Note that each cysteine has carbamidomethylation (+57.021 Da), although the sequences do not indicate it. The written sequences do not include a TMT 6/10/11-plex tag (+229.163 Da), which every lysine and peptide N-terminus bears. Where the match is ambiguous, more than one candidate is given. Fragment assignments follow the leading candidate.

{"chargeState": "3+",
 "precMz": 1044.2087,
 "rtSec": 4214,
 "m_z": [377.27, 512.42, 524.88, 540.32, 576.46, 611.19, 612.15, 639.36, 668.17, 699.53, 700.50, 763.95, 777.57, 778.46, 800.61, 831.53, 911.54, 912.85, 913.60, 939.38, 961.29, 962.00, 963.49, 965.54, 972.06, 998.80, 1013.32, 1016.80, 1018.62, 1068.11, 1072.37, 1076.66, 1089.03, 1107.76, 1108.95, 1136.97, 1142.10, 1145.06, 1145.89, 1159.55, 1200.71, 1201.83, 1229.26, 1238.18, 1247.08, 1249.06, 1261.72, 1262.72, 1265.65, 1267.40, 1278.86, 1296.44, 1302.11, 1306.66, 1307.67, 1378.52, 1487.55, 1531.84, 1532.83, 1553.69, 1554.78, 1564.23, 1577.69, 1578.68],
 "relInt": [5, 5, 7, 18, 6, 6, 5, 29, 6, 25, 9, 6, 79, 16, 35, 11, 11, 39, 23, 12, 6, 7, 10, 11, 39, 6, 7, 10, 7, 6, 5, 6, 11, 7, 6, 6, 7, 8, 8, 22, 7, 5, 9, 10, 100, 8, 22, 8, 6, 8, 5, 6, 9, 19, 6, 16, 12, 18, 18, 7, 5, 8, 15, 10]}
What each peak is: 576.46 y3 +LSK; 1553.69 y12; 777.57 y12 2+; 912.85 y15 2+ +GVD; 1247.08 y21 2+; 1296.44 y22 2+ +V; 377.27 b1 +F; 540.32 b2 +Y; 639.36 b3 +V; 1306.66 b9; 1577.69 b12 +GVD; 998.80 b16 2+; 1107.76 b18 2+ +FA; 1378.52 b23 2+; 512.42 a2; 1307.67 b9 iso1; 1554.78 y12 iso1; 1578.68 b12 iso1
Peptide call: FYVPPTQEDGVDPVEAFAQNVLSK, carrying a sodium ion in place of a proton (+21.982 Da) at an undetermined site
Confidence: 40%
Could also be: something unlisted (confidence 60%)

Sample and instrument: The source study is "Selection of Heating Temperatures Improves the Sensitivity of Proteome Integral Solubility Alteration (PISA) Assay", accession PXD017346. The sample was prepared from Homo sapiens. Conditions of this sample: material: cell line lysate. Cleaved with trypsin. The instrument in this experiment was Orbitrap Fusion; ions were fragmented by CID. Fragments were measured at unit resolution, so match them within 0.5 m/z.